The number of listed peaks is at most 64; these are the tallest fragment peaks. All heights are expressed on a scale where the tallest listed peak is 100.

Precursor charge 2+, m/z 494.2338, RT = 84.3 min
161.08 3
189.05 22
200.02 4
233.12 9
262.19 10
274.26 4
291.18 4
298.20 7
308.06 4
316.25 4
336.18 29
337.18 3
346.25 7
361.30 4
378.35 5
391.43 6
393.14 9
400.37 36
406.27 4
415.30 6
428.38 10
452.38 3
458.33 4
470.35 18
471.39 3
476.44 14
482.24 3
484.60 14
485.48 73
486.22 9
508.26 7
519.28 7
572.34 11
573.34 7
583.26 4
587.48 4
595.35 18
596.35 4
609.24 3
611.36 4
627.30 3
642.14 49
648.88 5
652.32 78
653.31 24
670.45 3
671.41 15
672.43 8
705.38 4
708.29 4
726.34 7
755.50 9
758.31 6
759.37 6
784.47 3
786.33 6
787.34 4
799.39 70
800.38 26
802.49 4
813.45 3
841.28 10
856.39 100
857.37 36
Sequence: MGFGSFVDK (99%)
Formula: C45H66N10O13S; Calculated mass: 986.4532 Da; Precursor mass error: -0.1 ppm; Intensity explained: 66%; Cleavages seen: 8 of 8; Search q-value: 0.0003; Protein: Integrin beta-1 (CGI_10009280, K1QL04); Observed mass: 986.453 Da
Fragment annotation:
  161.08 a2
  189.05 b2
  262.19 y2
  308.06 a3
  336.18 b3
  361.30 y3
  393.14 b4
  400.37 y7++
  485.48 precursor-H2O++
  508.26 y4
  595.35 y5
  596.35 y5 isotope
  609.24 b6-H2O
  627.30 b6
  652.32 y6
  653.31 y6 isotope
  708.29 b7-H2O
  726.34 b7
  799.39 y7
  800.38 y7 isotope
  841.28 b8
  856.39 y8
  857.37 y8 isotope

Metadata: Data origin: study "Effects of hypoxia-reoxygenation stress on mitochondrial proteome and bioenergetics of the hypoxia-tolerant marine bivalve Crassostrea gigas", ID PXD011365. The analysed material came from Magallana gigas. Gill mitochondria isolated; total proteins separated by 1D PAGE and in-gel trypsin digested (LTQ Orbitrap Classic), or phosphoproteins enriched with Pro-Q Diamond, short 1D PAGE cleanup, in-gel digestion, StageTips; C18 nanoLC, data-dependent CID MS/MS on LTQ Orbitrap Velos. The sample: material: gill mitochondria; extract: phosphoprotein-enriched mitochondrial proteins. enzyme=trypsin. Fragmented using CID. Low-resolution MS/MS; allow 0.5 m/z on fragment masses.